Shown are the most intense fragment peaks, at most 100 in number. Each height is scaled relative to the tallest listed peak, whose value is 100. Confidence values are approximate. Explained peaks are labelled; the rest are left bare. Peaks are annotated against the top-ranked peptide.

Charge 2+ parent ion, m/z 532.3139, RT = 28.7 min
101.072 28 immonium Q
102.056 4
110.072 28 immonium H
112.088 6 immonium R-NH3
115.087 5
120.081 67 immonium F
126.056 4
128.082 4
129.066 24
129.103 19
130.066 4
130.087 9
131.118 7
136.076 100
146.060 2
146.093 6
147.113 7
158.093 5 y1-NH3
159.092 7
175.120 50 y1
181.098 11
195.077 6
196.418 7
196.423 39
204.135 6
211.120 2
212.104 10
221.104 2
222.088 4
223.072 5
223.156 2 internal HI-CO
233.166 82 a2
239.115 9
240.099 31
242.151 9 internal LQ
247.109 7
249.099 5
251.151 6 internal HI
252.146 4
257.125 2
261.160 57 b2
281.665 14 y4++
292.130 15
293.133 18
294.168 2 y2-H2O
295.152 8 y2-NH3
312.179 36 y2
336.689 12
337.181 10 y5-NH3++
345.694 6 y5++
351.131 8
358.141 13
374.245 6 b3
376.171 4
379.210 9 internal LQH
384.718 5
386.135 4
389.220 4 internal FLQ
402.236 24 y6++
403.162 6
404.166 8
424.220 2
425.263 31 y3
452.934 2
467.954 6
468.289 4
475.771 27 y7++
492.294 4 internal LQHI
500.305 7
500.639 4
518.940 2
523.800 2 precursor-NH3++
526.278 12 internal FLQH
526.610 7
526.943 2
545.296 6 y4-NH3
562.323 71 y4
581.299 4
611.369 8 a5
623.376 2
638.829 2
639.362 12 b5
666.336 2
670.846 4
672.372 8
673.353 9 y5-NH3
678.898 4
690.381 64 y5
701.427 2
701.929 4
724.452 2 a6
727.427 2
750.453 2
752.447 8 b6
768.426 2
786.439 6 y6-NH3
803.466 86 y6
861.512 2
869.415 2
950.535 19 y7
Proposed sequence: LFLQHIHR - 99%
Mods: none | Precursor error: +4.3 ppm | Backbone bonds with an ion: 7 of 7 | Source protein: Rho GTPase-activating protein 35 (ARHGAP35, Q9NRY4) | Location: 320-327 | Observed mass: 1062.613 Da

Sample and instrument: The origin of the sample is Homo sapiens. Peptides were produced with trypsin as the protease. Peptides were fragmented with HCD.